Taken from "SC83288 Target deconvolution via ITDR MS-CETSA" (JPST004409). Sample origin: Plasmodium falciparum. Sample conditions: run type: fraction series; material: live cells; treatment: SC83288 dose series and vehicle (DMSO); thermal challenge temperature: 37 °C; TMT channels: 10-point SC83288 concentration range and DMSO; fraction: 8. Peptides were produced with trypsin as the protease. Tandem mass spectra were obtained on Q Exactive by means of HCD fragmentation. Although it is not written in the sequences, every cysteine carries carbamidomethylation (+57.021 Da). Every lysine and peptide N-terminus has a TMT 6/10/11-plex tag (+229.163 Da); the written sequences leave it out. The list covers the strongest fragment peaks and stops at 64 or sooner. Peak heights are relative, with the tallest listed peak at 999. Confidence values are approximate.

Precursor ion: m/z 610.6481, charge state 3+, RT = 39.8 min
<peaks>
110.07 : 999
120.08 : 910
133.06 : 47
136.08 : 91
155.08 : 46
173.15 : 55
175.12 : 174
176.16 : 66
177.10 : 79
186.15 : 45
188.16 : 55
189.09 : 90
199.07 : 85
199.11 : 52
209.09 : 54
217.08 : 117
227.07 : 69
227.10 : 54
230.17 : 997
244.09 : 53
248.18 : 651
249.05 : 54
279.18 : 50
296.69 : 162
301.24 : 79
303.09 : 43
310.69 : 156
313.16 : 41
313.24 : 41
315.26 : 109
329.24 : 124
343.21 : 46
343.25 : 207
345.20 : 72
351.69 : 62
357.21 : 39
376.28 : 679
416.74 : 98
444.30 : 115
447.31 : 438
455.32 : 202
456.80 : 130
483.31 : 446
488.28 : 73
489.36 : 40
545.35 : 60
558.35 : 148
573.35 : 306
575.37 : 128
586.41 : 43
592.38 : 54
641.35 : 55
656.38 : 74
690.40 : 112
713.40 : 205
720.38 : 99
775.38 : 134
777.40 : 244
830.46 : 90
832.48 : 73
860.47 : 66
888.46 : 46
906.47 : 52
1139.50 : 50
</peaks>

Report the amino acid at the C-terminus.
Lysine, K.

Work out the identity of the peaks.
376.28 (y1), 447.31 (y2), 575.37 (y3), 690.40 (y4), 906.47 (y6), 343.25 (b1), 444.30 (b2), 573.35 (b3), 720.38 (b4), 777.40 (b5), 558.35 (y3-NH3), 888.46 (y6-H2O), 656.38 (b4-CH4SO), 713.40 (b5-CH4SO), 860.47 (b6-CH4SO), 315.26 (a1), 545.35 (a3), 120.08 (F immonium), 230.17 (cleaved tag)

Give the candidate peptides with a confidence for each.
ITEM[+15.9949]GFSEDQAK
Match probability: 0.99

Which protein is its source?
Ubiquitin-conjugating enzyme E2, putative (PF3D7_1356300, Q8IDD9), residues 170 to 181.

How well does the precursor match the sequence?
Calculated m/z: 610.6500; error: -3.2 ppm.

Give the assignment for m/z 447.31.
Peak at m/z 447.31, assigned y2: the last 2 residues (AK), charge 1+.

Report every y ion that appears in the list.
y1, y2, y3, y4 and y6.